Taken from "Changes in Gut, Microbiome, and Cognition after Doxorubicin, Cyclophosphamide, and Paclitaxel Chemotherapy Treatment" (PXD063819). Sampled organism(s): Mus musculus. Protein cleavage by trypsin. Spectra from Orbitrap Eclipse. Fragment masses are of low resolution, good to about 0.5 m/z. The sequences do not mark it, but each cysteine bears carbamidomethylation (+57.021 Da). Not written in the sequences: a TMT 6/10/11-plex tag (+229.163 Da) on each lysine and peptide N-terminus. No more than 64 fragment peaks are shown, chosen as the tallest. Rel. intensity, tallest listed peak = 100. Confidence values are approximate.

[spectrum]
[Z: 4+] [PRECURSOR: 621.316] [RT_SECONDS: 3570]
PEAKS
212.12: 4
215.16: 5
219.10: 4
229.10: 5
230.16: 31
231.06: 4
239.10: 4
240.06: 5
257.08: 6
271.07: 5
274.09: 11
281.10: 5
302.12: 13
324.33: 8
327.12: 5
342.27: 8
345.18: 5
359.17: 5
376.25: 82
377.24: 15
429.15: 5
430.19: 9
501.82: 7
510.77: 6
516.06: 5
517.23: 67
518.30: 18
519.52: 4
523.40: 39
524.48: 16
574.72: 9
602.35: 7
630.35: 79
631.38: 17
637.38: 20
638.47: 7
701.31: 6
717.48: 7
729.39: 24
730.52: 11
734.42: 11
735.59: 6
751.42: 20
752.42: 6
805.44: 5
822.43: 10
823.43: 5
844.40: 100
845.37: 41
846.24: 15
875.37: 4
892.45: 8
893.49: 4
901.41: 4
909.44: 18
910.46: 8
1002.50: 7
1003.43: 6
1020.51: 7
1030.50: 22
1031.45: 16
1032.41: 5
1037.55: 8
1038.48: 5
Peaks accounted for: y_1 +K 376.25; y_2 +F 523.40; y_3 +N 637.38; y_4 +N 751.42; y_5 +A 822.43; y_6 +S 909.44; y_7 +Q 1037.55; b_1 +D 345.18; b_3 +GD 517.23; b_4 +L 630.35; b_5 +V 729.39; b_6 +D 844.40; b_7 +W 1030.50; y_4-NH3 734.42; y_5-NH3 805.44; y_6-NH3 892.45; y_7-NH3 1020.51; a_4 602.35; a_7 1002.50; y_1 isotope 377.24; b_3 isotope 518.30; y_2 isotope 524.48; b_4 isotope 631.38; y_3 isotope 638.47; b_5 isotope 730.52; y_4-NH3 isotope 735.59; y_4 isotope 752.42; y_5 isotope 823.43; b_6 isotope 845.37; y_6-NH3 isotope 893.49; y_6 isotope 910.46; b_7 isotope 1031.45; y_7 isotope 1038.48
Possible identities: {"DGDLVDWWTQQSANNFK": "99%"}
Modifications: only the fixed ones | Molecular formula: C106[13C]8H166N26[15N]2O34 | Monoisotopic mass: 2481.2330 Da | Intensity explained: 77% | Cleavages seen: 13 of 16 | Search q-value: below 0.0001 | Protein match: Neprilysin (Mme, Q61391) | Location: 600-616 | Taxon: Mus musculus | Precursor neutral mass: 2481.235 Da